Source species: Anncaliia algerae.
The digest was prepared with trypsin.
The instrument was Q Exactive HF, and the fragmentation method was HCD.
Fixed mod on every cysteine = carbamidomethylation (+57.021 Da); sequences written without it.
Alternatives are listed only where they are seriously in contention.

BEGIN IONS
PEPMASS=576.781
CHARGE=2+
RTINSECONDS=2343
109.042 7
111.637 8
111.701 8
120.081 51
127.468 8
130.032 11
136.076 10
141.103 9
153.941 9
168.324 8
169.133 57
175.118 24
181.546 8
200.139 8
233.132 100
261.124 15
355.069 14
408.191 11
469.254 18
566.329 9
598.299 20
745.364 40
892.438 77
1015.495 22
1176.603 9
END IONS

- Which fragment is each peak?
  - 120.08: imm. F
- 175.12: y1
- 233.13: a2
- 261.12: b2
- 408.19: b3
- 469.25: y3
- 598.30: y4
- 745.36: y5
- 892.44: y6

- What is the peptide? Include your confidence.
    M[Oxidation]IFFEFFR: very high, 99%